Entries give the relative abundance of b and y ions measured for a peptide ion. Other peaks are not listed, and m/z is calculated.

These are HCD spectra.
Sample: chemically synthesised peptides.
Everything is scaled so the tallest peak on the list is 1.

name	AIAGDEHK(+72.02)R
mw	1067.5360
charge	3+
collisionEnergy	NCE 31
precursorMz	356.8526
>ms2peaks
175.119 -> I=0.10 <y1>
185.128 -> I=0.11 <b2>
188.121 -> I=0.01 <y2^2>
256.166 -> I=0.01 <b3>
256.651 -> I=0.07 <y3^2>
321.172 -> I=0.06 <y4^2>
347.661 -> I=0.05 <b7^2>
375.235 -> I=0.10 <y2>
378.685 -> I=0.10 <y5^2>
407.196 -> I=0.32 <y6^2>
442.715 -> I=1.00 <y7^2>
499.257 -> I=0.03 <y8^2>
512.294 -> I=0.14 <y3>
557.257 -> I=0.01 <b6>
641.337 -> I=0.05 <y4>
694.315 -> I=0.01 <b7>
756.363 -> I=0.05 <y5>
813.385 -> I=0.06 <y6>
884.422 -> I=0.01 <y7>

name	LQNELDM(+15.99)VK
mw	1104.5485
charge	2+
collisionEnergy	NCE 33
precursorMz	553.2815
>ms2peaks
147.113 -> I=1.00 <y1>
242.150 -> I=0.45 <b2>
246.181 -> I=0.10 <y2>
356.193 -> I=0.09 <b3>
393.217 -> I=0.16 <y3>
508.244 -> I=0.20 <y4>
621.328 -> I=0.20 <y5>
750.370 -> I=0.17 <y6>
864.413 -> I=0.81 <y7>
992.472 -> I=0.08 <y8>

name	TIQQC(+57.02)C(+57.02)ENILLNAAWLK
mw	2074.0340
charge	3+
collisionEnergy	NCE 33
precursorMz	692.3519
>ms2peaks
147.113 -> I=0.29 <y1>
215.139 -> I=0.37 <b2>
260.197 -> I=0.23 <y2>
343.198 -> I=0.19 <b3>
446.276 -> I=0.37 <y3>
471.256 -> I=0.15 <b4>
517.313 -> I=0.21 <y4>
588.350 -> I=0.22 <y5>
631.287 -> I=0.15 <b5>
702.393 -> I=0.69 <y6>
815.477 -> I=1.00 <y7>
920.360 -> I=0.11 <b7>
928.561 -> I=0.71 <y8>
1034.403 -> I=0.28 <b8>
1041.646 -> I=0.08 <y9>
1147.487 -> I=0.20 <b9>
1155.688 -> I=0.13 <y10>

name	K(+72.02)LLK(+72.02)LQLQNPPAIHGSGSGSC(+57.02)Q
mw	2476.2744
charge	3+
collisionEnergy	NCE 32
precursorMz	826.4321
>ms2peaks
147.076 -> I=1.00 <y1>
307.107 -> I=0.01 <y2>
314.207 -> I=0.62 <b2>
370.749 -> I=0.18 <b5^2>
427.292 -> I=0.44 <b3>
434.779 -> I=0.16 <b6^2>
451.161 -> I=0.11 <y4>
491.321 -> I=0.10 <b7^2>
530.727 -> I=0.01 <y11^2>
555.350 -> I=0.13 <b8^2>
627.408 -> I=0.47 <b4>
709.424 -> I=0.01 <b11^2>
739.268 -> I=0.01 <y8>
740.492 -> I=0.34 <b5>
801.485 -> I=0.03 <b13^2>
868.550 -> I=0.26 <b6>
925.944 -> I=0.01 <y18^2>
981.634 -> I=0.10 <b7>
1109.693 -> I=0.03 <b8>
1223.736 -> I=0.04 <b9>
1320.789 -> I=0.02 <b10>

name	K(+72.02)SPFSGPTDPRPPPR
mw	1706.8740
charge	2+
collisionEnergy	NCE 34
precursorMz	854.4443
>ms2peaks
175.119 -> I=0.25 <y1>
272.172 -> I=0.02 <y2>
288.155 -> I=0.06 <b2>
385.208 -> I=0.02 <b3>
466.277 -> I=0.21 <y4>
532.277 -> I=0.05 <b4>
710.870 -> I=0.07 <y13^2>
718.862 -> I=0.04 <b13^2>
719.431 -> I=1.00 <y6>
989.457 -> I=0.19 <b9>
1242.611 -> I=0.06 <b11>

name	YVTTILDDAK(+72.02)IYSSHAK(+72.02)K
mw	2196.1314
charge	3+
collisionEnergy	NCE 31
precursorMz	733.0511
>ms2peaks
147.113 -> I=0.76 <y1>
263.139 -> I=0.86 <b2>
347.229 -> I=0.42 <y2>
364.187 -> I=0.32 <b3>
365.198 -> I=0.14 <y6^2>
418.266 -> I=0.43 <y3>
503.272 -> I=0.23 <y8^2>
555.325 -> I=0.28 <y4>
578.318 -> I=0.03 <b5>
603.330 -> I=0.54 <y9^2>
642.357 -> I=0.61 <y5>
696.362 -> I=0.04 <y11^2>
729.389 -> I=1.00 <y6>
753.875 -> I=0.02 <y12^2>
806.429 -> I=0.07 <b7>
810.417 -> I=0.33 <y13^2>
866.959 -> I=0.05 <y14^2>
890.444 -> I=0.01 <b15^2>
892.452 -> I=1.00 <y7>
917.483 -> I=0.06 <y15^2>
921.456 -> I=0.02 <b8>
968.007 -> I=0.22 <y16^2>
992.494 -> I=0.10 <b9>
1005.536 -> I=0.74 <y8>
1017.541 -> I=0.20 <y17^2>
1192.610 -> I=0.18 <b10>
1205.652 -> I=0.36 <y9>
1276.690 -> I=0.13 <y10>
1305.694 -> I=0.03 <b11>
1391.717 -> I=0.12 <y11>
1506.743 -> I=0.16 <y12>

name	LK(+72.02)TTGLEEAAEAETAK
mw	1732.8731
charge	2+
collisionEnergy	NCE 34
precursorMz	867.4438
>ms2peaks
147.113 -> I=0.64 <y1>
218.150 -> I=0.09 <y2>
314.207 -> I=0.73 <b2>
319.198 -> I=0.20 <y3>
415.255 -> I=0.33 <b3>
519.277 -> I=0.22 <y5>
648.320 -> I=0.23 <y6>
719.357 -> I=0.24 <y7>
790.394 -> I=0.22 <y8>
919.437 -> I=0.27 <y9>
1048.479 -> I=0.44 <y10>
1161.563 -> I=0.23 <y11>
1218.585 -> I=0.53 <y12>
1319.633 -> I=0.35 <y13>
1420.680 -> I=1.00 <y14>